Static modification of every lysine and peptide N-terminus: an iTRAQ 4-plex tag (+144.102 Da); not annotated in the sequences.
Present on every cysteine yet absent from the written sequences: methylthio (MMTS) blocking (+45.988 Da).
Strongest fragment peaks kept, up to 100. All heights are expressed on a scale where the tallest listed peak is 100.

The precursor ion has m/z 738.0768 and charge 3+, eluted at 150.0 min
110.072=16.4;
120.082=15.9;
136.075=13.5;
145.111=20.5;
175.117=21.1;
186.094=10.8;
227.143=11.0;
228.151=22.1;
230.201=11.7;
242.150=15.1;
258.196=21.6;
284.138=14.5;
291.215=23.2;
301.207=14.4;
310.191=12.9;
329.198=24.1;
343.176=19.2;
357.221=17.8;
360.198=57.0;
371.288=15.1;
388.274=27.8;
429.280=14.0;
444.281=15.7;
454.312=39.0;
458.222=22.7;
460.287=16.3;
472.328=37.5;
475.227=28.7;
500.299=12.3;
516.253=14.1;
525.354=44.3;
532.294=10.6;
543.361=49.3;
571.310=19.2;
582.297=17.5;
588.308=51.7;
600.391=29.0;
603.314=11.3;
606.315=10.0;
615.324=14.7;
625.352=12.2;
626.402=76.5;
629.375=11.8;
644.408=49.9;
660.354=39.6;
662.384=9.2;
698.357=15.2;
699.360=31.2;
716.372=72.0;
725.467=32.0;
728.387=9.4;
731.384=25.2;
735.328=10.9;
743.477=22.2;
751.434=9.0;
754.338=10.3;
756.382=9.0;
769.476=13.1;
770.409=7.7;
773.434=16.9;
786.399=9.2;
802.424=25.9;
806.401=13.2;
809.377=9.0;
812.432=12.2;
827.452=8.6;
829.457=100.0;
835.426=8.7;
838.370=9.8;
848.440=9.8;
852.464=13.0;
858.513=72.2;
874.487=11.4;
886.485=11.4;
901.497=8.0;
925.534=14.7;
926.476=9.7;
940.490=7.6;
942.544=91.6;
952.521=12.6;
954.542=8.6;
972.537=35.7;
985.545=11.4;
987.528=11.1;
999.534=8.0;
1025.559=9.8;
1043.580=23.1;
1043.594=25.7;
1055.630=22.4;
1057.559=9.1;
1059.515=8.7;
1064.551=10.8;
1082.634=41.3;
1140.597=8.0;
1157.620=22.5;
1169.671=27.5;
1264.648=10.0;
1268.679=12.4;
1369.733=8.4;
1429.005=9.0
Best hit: ILTATVDNANILLQIDNAR
How sure: firm
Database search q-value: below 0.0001
Species: Homo sapiens
Neutral mass: 2211.209 Da
Annotation: cleaved tag (145.111) | y1 (175.117) | a1 (230.201) | LQ internal (242.150) | b1 (258.196) | y3-NH3 (343.176) | y3 (360.198) | b3-H2O (454.312) | b3 (472.328) | y4 (475.227) | b4-H2O (525.354) | b4 (543.361) | y5 (588.308) | b5-H2O (626.402) | b5 (644.408) | y6-H2O (698.357) | y6 (716.372) | b6-H2O (725.467) | b6 (743.477) | y7-NH3 (812.432) | y7 (829.457) | b7 (858.513) | y8 (942.544) | b8-H2O (954.542) | b8 (972.537) | b9-H2O (1025.559) | b9 (1043.580) | y9 (1055.630) | b10-NH3 (1140.597) | b10 (1157.620) | y10 (1169.671)

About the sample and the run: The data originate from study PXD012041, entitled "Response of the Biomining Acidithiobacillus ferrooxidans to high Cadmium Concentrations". Taxon: Acidithiobacillus ferrooxidans ATCC 53993. Experimental condition: strain: ATCC 53993; material: cells; itraq mix: control (114), adapted to 100 mM CdSO4 (115), 60 min shock in 75 mM CdSO4 (116). The proteins were cleaved with trypsin. The peptides were measured on TripleTOF 5600.